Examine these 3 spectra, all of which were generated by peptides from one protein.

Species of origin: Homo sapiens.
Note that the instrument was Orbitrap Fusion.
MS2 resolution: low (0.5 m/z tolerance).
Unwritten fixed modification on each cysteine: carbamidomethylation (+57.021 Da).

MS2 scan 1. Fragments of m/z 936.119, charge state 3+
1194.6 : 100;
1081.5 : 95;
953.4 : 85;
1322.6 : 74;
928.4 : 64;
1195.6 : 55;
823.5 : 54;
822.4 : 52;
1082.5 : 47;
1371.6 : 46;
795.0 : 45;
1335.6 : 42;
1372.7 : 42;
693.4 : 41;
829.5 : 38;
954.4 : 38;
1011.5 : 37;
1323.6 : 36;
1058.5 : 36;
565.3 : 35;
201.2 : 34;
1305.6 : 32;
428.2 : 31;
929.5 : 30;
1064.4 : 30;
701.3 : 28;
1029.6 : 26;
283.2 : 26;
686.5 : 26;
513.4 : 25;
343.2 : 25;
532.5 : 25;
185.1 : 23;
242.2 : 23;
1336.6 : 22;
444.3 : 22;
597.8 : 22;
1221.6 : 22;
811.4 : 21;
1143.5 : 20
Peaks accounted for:
185.1 → y1
428.2 → y3
565.3 → y4
283.2 → y4++
693.4 → y5
822.4 → y6
953.4 → y7
1081.5 → y8
1194.6 → y9
597.8 → y9++
1322.6 → y10
701.3 → b6
829.5 → b7
928.4 → b8
1029.6 → b9
1371.6 → b12
686.5 → b12++
1064.4 → y8-NH3
1305.6 → y10-NH3
811.4 → b7-H2O
1011.5 → b9-H2O
201.2 → a2
929.5 → b8 13C
954.4 → y7 13C
1082.5 → y8 13C
1323.6 → y10 13C
1372.7 → b12 13C
Peptide: EVTSHFQVTLNDIQLQMEQHNER[Label:13C(6)15N(4)]
Posterior probability: 99%

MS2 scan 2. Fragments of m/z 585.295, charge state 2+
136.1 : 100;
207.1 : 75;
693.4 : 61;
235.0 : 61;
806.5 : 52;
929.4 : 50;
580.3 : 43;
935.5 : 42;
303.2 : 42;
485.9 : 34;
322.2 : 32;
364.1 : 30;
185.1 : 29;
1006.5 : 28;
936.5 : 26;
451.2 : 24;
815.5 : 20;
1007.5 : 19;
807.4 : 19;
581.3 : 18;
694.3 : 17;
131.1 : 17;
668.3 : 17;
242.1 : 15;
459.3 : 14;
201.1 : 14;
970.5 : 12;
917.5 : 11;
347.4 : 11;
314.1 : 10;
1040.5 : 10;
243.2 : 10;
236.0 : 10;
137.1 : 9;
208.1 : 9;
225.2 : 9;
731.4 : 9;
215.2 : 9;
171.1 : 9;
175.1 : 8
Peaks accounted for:
185.1 → y1
322.2 → y2
451.2 → y3
580.3 → y4
693.4 → y5
347.4 → y5++
806.5 → y6
935.5 → y7
1006.5 → y8
235.0 → b2
364.1 → b3
917.5 → y7-H2O
207.1 → a2
459.3 → b4-H2O or y7-H2O++
581.3 → y4 13C
694.3 → y5 13C
807.4 → y6 13C
936.5 → y7 13C
1007.5 → y8 13C
Peptide: YAELLEEHR[Label:13C(6)15N(4)]
Posterior probability: 99%

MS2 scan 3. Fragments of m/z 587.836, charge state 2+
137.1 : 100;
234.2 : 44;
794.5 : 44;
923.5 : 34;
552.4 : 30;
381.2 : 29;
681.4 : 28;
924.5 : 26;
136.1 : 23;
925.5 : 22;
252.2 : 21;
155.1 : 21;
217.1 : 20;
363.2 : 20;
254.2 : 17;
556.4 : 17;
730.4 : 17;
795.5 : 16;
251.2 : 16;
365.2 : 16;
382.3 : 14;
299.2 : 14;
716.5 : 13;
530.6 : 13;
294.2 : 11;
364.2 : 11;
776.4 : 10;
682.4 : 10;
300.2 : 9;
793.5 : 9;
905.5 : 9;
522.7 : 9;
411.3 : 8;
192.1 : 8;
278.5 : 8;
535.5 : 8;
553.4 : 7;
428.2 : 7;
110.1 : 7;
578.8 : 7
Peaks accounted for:
155.1 → y1
254.2 → y2
382.3 → y3
552.4 → y5
681.4 → y6
794.5 → y7
923.5 → y8
530.6 → y9++
252.2 → b2
381.2 → b3
793.5 → b7
137.1 → y1-H2O
365.2 → y3-NH3
535.5 → y5-NH3
234.2 → b2-H2O
363.2 → b3-H2O
776.4 → b7-NH3
578.8 → parent-H2O++
553.4 → y5 13C
682.4 → y6 13C
795.5 → y7 13C
Peptide: DK[Label:13C(6)15N(2)]ELEGLQVK[Label:13C(6)15N(2)]
Posterior probability: 99%

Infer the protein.
Alpha-taxilin (TXLNA, P40222).

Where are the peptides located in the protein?
YAELLEEHR (196-204), EVTSHFQVTLNDIQLQMEQHNER (272-294), DKELEGLQVK (454-463).

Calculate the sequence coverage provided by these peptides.
8%, that is 42 of 546 residues.